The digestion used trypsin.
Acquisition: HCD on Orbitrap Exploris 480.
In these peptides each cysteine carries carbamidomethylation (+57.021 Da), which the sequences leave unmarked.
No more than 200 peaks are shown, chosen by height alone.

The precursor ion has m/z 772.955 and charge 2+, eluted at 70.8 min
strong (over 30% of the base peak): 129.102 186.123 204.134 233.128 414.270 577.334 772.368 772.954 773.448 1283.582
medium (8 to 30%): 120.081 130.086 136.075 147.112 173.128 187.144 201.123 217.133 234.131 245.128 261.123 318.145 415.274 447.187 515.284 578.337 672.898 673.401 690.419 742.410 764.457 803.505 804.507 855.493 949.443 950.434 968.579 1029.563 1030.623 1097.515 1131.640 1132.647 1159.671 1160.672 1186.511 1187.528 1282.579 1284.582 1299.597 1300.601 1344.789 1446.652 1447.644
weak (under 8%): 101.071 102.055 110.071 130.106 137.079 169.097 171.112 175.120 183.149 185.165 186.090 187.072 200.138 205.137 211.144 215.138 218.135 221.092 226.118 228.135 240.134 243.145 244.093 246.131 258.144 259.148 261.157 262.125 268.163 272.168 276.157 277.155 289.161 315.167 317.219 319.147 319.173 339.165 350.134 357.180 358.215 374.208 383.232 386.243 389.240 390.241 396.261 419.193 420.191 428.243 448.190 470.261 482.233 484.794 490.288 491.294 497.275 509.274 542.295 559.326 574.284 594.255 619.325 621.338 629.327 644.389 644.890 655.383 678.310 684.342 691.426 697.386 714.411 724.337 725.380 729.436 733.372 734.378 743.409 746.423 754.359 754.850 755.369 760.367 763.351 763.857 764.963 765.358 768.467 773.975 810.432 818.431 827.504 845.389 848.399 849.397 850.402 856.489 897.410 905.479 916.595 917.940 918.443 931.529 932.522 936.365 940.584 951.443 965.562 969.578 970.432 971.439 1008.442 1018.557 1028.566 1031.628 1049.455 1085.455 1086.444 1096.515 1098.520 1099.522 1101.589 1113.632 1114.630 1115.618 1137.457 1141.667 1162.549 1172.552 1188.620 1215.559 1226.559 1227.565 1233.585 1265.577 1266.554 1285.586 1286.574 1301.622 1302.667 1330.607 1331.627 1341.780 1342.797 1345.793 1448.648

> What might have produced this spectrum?
SLGKENILIYPIGK (prob. 0.99)

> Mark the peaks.
102.055 (imm(E)); 129.102 (y(1)-H2O); 130.086 (y(1)-NH3); 130.106 (y(1)-H2O M+1); 136.075 (imm(Y)); 137.079 (imm(Y) M+1); 147.112 (y(1)); 171.112 (internal-LG); 173.128 (a(2)); 183.149 (internal-PI-CO); 186.123 (y(2)-H2O); 200.138 (internal-NI-CO); 201.123 (b(2)); 204.134 (y(2)); 205.137 (y(2) M+1); 211.144 (internal-PI); 228.135 (internal-NI); 233.128 (internal-YP-CO); 234.131 (internal-YP-CO M+1); 240.134 (b(3)-H2O); 244.093 (internal-EN); 258.144 (b(3)); 259.148 (b(3) M+1); 261.123 (internal-YP); 262.125 (internal-YP M+1); 268.163 (internal-PIG); 277.155 (internal-IY); 315.167 (internal-GKE); 317.219 (y(3)); 339.165 (internal-ENI-H2O); 357.180 (internal-ENI); 374.208 (internal-IYP); 386.243 (b(4)); 390.241 (internal-LIY); 396.261 (y(4)-H2O); 414.270 (y(4)); 415.274 (y(4) M+1); 470.261 (internal-ENIL); 484.794 (b(9) 2+); 497.275 (b(5)-H2O); 515.284 (b(5)); 577.334 (y(5)); 578.337 (y(5) M+1); 629.327 (b(6)); 644.389 (y(11) 2+); 644.890 (y(11) 2+ M+1); 672.898 (y(12) 2+); 673.401 (y(12) 2+ M+1); 690.419 (y(6)); 691.426 (y(6) M+1); 714.411 (a(7)); 725.380 (b(7)-NH3); 729.436 (y(13) 2+); 742.410 (b(7)); 743.409 (b(7) M+1); 772.954 (p 2+); 803.505 (y(7)); 804.507 (y(7) M+1); 827.504 (a(8)); 855.493 (b(8)); 916.595 (y(8)); 940.584 (a(9)); 968.579 (b(9)); 969.578 (b(9) M+1); 1030.623 (y(9)); 1031.628 (y(9) M+1); 1113.632 (b(10)-H2O); 1131.640 (b(10)); 1132.647 (b(10) M+1); 1141.667 (y(10)-H2O); 1159.671 (y(10)); 1160.672 (y(10) M+1); 1341.780 (b(12)); 1344.789 (y(12)); 1345.793 (y(12) M+1)

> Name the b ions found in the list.
b2, b3, b4, b5, b6, b7, b8, b9, b10 and b12.